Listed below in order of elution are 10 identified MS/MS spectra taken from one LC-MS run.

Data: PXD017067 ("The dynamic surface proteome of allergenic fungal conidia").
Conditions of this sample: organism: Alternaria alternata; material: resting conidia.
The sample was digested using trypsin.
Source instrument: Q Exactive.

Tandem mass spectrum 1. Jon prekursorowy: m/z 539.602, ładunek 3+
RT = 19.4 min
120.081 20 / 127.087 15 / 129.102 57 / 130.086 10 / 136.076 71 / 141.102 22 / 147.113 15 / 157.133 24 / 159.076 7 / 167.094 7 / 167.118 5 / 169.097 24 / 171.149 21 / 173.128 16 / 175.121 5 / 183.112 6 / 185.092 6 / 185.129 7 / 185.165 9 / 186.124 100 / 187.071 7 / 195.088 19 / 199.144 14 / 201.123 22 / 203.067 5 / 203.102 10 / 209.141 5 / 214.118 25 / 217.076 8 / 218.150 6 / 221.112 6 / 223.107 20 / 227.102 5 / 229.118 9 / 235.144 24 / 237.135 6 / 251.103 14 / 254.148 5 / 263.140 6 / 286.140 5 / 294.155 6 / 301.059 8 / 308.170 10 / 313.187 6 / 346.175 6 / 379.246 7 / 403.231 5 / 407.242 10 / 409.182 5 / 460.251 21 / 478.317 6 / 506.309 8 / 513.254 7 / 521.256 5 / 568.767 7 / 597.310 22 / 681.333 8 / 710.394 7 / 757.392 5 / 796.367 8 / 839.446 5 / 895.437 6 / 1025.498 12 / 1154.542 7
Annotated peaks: 147.113: y1 +K | 218.150: y2 +A | 403.231: y4 +GQ | 460.251: y5 +G | 597.310: y6 +H | 710.394: y7 +L | 1025.498: y10 +GEE | 513.254: y10(2+) | 1154.542: y11 +E | 201.123: b2 +LS | 129.102: y1-H2O | 130.086: y1-NH3 | 568.767: y11-H2O(2+) | 183.112: b2-H2O | 346.175: b3-H2O | 173.128: a2 | 286.140: int(VEG) | 308.170: int(LHG) | 136.076: Y immonium
What it could be:
1. LSYVEGEELHGGQAK (prob. 0.99)
PTMs: none
Elemental formula: C70H109N19O25
Protein: Chaperone protein dnaK (AA0117_g1875, A0A177E1Z8)

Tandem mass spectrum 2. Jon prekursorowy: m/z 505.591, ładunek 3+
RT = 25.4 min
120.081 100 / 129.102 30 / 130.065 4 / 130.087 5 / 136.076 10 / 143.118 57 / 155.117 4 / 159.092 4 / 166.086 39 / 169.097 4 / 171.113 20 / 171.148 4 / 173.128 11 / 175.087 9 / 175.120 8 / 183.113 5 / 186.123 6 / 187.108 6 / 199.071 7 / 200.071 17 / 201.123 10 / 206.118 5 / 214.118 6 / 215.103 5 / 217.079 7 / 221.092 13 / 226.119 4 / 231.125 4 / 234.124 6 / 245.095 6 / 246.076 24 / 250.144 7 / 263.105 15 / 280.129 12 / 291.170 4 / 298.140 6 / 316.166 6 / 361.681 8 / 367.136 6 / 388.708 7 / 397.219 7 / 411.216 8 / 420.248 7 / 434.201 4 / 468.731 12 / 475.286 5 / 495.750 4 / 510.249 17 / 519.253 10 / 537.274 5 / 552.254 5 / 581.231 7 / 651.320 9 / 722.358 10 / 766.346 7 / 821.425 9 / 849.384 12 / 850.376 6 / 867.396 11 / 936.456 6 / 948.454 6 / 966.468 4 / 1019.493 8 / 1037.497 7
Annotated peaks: 166.086: y1 +F | 280.129: y2 +N | 171.113: b2 +AV | 722.358: b7 | 361.681: b7(2+) | 821.425: b8 +V | 411.216: b8(2+) | 936.456: b9 +D | 468.731: b9(2+) | 1037.497: b10 +T | 519.253: b10(2+) | 263.105: y2-NH3 | 1019.493: b10-H2O | 510.249: b10-H2O(2+) | 143.118: a2 | 173.128: int(TV-CO) | 183.113: int(TV-H2O) | 186.123: int(GK) | 187.108: int(DV-CO) | 201.123: int(TV) | 214.118: int(VN) | 215.103: int(DV) | 367.136: int(HND) | 120.081: F immonium
What it could be:
1. AVGKHNDVDTVVNF (prob. 0.99)
PTMs: none
Elemental formula: C66H103N19O22
Protein: ATP citrate synthase (AA0117_g248, A0A177DSC4)

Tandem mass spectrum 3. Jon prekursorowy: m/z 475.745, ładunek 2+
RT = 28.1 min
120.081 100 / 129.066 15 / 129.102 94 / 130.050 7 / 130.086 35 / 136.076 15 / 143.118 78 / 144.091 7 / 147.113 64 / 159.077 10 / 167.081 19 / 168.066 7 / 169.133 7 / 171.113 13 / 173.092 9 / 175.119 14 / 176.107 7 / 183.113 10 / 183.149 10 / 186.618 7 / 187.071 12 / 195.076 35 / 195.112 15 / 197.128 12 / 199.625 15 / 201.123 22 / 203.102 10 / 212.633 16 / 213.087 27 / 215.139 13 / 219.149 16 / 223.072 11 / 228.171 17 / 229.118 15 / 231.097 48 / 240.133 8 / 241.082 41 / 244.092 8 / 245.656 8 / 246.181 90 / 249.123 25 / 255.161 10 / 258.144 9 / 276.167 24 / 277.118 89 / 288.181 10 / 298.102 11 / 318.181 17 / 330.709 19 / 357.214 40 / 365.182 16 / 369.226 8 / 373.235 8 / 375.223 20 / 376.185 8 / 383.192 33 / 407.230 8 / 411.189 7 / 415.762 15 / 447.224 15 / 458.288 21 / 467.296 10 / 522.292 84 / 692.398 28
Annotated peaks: 147.113: y1 +K | 246.181: y2 +V | 375.223: y3 +E | 522.292: y4 +F | 692.398: y6 +GI | 129.102: y1-H2O | 130.086: y1-NH3 | 228.171: y2-H2O | 357.214: y3-H2O | 241.082: b2-H2O | 298.102: b3-H2O | 411.189: b4-H2O | 231.097: a2 | 318.181: int(GIF) | 376.185: int(FEV) | 447.224: int(EGIF) | 120.081: F immonium
What it could be:
1. EEGIFEVK (prob. 0.99)
PTMs: none
Elemental formula: C43H67N9O15

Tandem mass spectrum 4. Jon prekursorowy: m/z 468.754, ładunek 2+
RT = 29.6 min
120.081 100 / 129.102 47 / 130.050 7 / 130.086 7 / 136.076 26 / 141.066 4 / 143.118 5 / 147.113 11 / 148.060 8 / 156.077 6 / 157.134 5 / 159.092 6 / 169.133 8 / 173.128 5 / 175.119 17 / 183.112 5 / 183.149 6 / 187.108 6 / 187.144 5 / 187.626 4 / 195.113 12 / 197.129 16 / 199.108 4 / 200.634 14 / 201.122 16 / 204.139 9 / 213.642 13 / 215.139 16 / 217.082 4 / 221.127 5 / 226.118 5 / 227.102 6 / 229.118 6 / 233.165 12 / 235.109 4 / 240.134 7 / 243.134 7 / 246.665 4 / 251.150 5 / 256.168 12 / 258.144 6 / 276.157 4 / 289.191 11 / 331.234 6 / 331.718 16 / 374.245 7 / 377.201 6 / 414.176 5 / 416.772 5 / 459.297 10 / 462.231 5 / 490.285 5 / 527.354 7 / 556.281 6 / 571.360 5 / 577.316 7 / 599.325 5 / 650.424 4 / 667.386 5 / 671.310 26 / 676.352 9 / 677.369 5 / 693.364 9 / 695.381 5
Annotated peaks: 147.113: y1 +K | 276.157: y2 +E | 377.201: y3 +T | 490.285: y4 +L | 676.352: y6 +AD | 129.102: y1-H2O | 130.086: y1-NH3 | 258.144: y2-H2O | 233.165: a2 | 120.081: F immonium
What it could be:
1. LFADLTEK (prob. 0.85)
PTMs: none
Elemental formula: C43H69N9O14

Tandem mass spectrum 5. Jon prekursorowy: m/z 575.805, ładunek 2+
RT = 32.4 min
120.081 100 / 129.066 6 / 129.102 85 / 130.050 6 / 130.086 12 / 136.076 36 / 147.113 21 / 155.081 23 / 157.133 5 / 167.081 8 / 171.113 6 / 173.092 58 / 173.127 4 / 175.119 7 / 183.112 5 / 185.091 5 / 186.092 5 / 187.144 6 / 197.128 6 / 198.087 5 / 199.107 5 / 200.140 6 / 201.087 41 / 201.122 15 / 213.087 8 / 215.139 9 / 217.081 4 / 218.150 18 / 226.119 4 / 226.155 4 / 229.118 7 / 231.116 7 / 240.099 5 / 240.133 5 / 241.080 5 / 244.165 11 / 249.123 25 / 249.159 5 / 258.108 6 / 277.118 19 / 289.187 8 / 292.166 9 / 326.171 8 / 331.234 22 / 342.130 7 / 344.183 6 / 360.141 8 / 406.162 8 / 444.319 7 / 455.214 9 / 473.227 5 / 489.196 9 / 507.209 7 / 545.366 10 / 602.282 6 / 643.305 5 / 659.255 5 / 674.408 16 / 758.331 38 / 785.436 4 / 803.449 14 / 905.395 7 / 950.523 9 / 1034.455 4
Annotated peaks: 147.113: y1 +K | 218.150: y2 +A | 331.234: y3 +L | 444.319: y4 +I | 545.366: y5 +T | 674.408: y6 +E | 803.449: y7 +E | 950.523: y8 +F | 201.087: b2 +AE | 129.102: y1-H2O | 130.086: y1-NH3 | 200.140: y2-H2O | 201.122: y2-NH3 | 785.436: y7-H2O | 173.092: a2 | 187.144: int(TI-CO) | 197.128: int(TI-H2O) | 215.139: int(TI) | 249.123: int(EF-CO) | 277.118: int(EF) | 326.171: int(ETI-H2O) | 342.130: int(EET-H2O) | 344.183: int(ETI) | 360.141: int(EET) | 406.162: int(EFE) | 473.227: int(EETI) | 507.209: int(FEET) | 120.081: F immonium
What it could be:
1. AEFEETILAK (prob. 0.99)
PTMs: none
Elemental formula: C52H83N11O18
Protein: 26S proteasome regulatory subunit RPN2 (AA0117_g11112, A0A177E5A1)

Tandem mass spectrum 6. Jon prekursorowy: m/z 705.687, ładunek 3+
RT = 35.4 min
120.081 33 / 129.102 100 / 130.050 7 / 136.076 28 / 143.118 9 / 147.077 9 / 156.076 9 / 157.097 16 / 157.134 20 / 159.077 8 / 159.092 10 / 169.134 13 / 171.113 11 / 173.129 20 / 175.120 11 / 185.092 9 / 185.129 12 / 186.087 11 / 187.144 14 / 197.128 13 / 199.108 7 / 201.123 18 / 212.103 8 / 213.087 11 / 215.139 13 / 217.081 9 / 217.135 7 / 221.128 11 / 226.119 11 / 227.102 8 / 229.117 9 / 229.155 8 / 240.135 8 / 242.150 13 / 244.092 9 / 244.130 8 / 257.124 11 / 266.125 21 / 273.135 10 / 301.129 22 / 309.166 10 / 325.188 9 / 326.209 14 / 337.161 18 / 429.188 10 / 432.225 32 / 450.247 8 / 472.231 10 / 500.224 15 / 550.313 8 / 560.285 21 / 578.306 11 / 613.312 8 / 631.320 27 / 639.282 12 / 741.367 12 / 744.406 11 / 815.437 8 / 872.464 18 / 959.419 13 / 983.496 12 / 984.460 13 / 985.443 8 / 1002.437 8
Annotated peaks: 432.225: y3 +HYI | 560.285: y5 +GA | 631.320: y6 +A | 744.406: y7 +I | 815.437: y8 +A | 872.464: y9 +G | 157.097: b2 +GV | 983.496: y10-NH3 | 129.102: a2 | 244.130: a3 | 242.150: int(GAI) | 257.124: int(QGA) | 266.125: int(GAH) | 337.161: int(AGAH) | 429.188: int(GAHY) | 136.076: Y immonium
What it could be:
1. GVDNKDQSASIQGAIAGAHYI (prob. 0.90)
PTMs: none
Elemental formula: C90H143N27O32

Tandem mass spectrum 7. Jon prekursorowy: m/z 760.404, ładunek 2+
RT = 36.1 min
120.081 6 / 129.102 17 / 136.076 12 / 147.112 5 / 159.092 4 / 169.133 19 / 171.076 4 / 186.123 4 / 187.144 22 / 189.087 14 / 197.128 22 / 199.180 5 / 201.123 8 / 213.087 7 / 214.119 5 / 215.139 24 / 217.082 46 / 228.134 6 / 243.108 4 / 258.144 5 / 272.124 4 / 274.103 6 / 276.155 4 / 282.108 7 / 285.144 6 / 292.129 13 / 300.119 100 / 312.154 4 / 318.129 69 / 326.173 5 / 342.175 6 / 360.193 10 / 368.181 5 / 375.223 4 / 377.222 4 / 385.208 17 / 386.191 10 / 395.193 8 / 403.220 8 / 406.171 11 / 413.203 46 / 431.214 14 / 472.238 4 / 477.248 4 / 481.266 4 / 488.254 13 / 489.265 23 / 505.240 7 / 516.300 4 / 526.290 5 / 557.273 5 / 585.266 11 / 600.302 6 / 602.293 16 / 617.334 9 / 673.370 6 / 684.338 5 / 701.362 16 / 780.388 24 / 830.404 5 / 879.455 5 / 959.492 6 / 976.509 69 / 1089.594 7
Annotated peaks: 147.112: y1 +K | 276.155: y2 +E | 375.223: y3 +V | 489.265: y4 +N | 780.388: y6 +YQ | 879.455: y7 +V | 976.509: y8 +P | 1089.594: y9 +L | 217.082: b2 +SE | 318.129: b3 +T | 431.214: b4 +L | 129.102: y1-H2O | 258.144: y2-H2O | 472.238: y4-NH3 | 600.302: y5-NH3 | 300.119: b3-H2O | 413.203: b4-H2O | 526.290: b5-H2O | 189.087: a2 | 403.220: a4 | 169.133: int(PV-CO) | 186.123: int(NV-CO) | 187.144: int(TL-CO) | 197.128: int(PV) | 214.119: int(NV) | 215.139: int(TL) | 243.108: int(QN) | 292.129: int(YQ) | 342.175: int(QNV) | 360.193: int(PVY) | 406.171: int(YQN) | 505.240: int(VYQN) | 602.293: int(PVYQN) | 701.362: int(PVYQNV) | 136.076: Y immonium
What it could be:
1. SETLLPVYQNVEK (prob. 0.99)
PTMs: none
Elemental formula: C68H110N16O23
Protein: ATP citrate synthase (AA0117_g248, A0A177DSC4)

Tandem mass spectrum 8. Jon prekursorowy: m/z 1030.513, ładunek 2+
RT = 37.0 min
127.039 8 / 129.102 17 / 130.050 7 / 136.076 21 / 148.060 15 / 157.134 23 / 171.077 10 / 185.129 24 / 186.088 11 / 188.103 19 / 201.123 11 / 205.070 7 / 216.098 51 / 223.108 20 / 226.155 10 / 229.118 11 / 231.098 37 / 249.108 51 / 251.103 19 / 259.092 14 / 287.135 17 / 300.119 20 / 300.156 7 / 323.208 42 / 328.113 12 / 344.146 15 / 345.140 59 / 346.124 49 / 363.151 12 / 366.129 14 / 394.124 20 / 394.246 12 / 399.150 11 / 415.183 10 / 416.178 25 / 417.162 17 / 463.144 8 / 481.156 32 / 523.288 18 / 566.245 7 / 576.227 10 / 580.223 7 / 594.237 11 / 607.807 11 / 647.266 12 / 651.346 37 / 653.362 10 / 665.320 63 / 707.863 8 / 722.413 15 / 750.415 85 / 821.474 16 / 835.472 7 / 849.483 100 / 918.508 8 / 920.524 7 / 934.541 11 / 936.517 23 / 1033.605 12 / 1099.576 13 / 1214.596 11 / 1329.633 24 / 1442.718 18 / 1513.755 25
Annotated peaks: 148.060: y1 +E | 249.108: y2 +T | 363.151: y3 +N | 185.129: b2 +IA | 835.472: b8 | 934.541: b9 +V | 1033.605: b10 +V | 1513.755: b14 | 130.050: y1-H2O | 231.098: y2-H2O | 345.140: y3-H2O | 346.124: y3-NH3 | 416.178: y4-H2O | 417.162: y4-NH3 | 157.134: a2 | 287.135: int(ANT) | 300.156: int(DLA) | 323.208: int(PPK) | 344.146: int(DDL) | 366.129: int(SYD) | 394.124: int(YDD) | 394.246: int(APPK) | 415.183: int(DDLA) | 481.156: int(SYDD) | 523.288: int(PPKAE) | 651.346: int(PPKAEQ) | 653.362: int(PKAEQV) | 136.076: Y immonium
What it could be:
1. IAPPKAEQVVSYDDLANTE (prob. 0.90)
PTMs: none
Elemental formula: C90H142N22O33
Protein: UTP--glucose-1-phosphate uridylyltransferase (AA0117_g7352, A0A177DF97)

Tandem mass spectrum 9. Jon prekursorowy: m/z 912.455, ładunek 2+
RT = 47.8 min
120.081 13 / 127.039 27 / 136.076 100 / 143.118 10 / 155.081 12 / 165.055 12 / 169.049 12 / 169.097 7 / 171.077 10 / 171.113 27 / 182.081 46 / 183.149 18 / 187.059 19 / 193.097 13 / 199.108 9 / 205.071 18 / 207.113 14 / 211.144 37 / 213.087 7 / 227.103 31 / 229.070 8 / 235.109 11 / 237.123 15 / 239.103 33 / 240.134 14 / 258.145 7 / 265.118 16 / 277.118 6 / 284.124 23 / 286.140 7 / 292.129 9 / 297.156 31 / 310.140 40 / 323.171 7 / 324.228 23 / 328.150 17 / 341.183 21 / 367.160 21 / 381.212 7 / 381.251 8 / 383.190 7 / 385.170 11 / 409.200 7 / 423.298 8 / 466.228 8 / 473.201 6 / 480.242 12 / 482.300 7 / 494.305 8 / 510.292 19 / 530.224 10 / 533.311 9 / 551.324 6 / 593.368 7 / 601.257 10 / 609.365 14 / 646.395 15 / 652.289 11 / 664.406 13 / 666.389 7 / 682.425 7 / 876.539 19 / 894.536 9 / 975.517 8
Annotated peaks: 182.081: y1 +Y | 239.103: y2 +G | 310.140: y3 +A | 473.201: y4 +Y | 171.113: b2 +VA | 258.145: b3 +S | 292.129: y3-H2O | 240.134: b3-H2O | 341.183: b4-H2O | 551.324: b6-H2O | 664.406: b7-H2O | 143.118: a2 | 284.124: int(GPE) | 286.140: int(STP) | 324.228: int(PLI) | 328.150: int(PET) | 381.251: int(PLIG) | 383.190: int(EVGP) | 385.170: int(GPET) | 510.292: int(PLIGE) | 609.365: int(PLIGEV) | 136.076: Y immonium
What it could be:
1. VASTPLIGEVGPETYAGY (prob. 0.90)
PTMs: none
Elemental formula: C83H126N18O28

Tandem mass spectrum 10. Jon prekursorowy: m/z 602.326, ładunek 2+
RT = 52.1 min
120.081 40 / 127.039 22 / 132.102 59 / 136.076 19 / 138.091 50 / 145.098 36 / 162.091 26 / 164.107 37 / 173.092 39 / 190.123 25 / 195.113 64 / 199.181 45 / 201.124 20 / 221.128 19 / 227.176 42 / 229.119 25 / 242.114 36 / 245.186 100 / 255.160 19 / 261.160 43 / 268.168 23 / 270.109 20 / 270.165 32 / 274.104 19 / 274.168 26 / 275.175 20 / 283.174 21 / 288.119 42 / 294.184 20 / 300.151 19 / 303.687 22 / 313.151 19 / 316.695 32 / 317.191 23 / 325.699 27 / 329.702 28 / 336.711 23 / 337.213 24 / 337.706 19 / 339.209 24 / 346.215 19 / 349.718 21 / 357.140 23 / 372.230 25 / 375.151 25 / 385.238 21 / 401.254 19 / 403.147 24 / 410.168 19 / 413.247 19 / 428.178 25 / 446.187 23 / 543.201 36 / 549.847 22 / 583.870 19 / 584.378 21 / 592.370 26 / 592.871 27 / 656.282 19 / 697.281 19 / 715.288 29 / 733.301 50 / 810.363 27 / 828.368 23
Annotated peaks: 132.102: y1 +L | 245.186: y2 +L | 173.092: b2 +AT | 446.187: b5 +SAD | 733.301: b8 +TAD | 227.176: y2-H2O | 242.114: b3-H2O | 313.151: b4-H2O | 428.178: b5-H2O | 715.288: b8-H2O | 828.368: b9-H2O | 145.098: a2 | 270.109: int(ADT-H2O) | 274.104: int(SAD) | 288.119: int(ADT) | 375.151: int(TSAD) | 403.147: int(DTAD)
What it could be:
1. ATSADTADLLLL (prob. 0.90)
PTMs: none
Elemental formula: C52H90N12O20
Protein: non-chaperonin molecular chaperone ATPase (AA0117_g8627, A0A177DPM7)